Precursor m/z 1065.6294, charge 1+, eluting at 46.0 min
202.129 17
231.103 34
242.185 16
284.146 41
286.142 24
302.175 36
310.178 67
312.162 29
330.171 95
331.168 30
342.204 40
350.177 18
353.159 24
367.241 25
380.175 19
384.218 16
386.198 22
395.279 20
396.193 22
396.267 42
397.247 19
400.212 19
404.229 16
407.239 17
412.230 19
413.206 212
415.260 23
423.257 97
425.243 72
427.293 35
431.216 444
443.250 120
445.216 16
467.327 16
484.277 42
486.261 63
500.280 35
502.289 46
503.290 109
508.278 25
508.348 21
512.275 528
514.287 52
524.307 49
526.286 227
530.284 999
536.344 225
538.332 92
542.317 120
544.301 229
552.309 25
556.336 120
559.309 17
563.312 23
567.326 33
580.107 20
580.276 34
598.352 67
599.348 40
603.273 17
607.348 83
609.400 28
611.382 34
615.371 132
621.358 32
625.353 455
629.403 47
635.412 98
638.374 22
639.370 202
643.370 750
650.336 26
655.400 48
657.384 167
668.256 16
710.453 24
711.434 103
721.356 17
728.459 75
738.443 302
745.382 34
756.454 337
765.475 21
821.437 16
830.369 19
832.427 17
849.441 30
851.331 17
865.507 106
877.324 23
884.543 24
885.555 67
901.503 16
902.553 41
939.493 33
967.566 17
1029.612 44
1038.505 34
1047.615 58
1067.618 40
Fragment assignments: 310.178 is y2 +KY | 536.344 is y4 +LL | 635.412 is y5 +V | 865.507 is y7 +TE | 302.175 is b3 +TVT | 431.216 is b4 +E | 530.284 is b5 +V | 643.370 is b6 +L | 756.454 is b7 +L | 884.543 is b8 +K | 413.206 is b4-H2O | 512.275 is b5-H2O | 625.353 is b6-H2O | 738.443 is b7-H2O | 502.289 is a5 | 615.371 is a6 | 728.459 is a7 | 1047.615 is precursor-H2O | 231.103 is internal TE | 242.185 is internal LK | 312.162 is internal VTE-H2O | 330.171 is internal VTE | 342.204 is internal EVL | 443.250 is internal TEVL
Top hit: TVTEVLLKY
P(correct): 99%
PTMs: none | Chemical formula: C50H84N10O15 | Cleavages seen: 7 of 8 | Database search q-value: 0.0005 | Measured neutral mass: 1064.622 Da

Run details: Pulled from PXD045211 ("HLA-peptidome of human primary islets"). The sample was prepared from Homo sapiens. Islets lysed by bead beating in IGEPAL buffer; HLA-I complexes immunoprecipitated with W6/32 beads, peptides acid-eluted, 5 kDa filtered, C18 cleaned; nanoElute Aurora C18 60 min gradient on timsTOF SCP, DDA-PASEF. Sample conditions: material: pancreatic islets; clinical group: non-diabetic donor; treatment: none (untreated); extract: HLA class I-bound peptides (W6/32 immunoprecipitation). Data were acquired on peptides that had not been treated with a protease. The instrument was timsTOF SCP.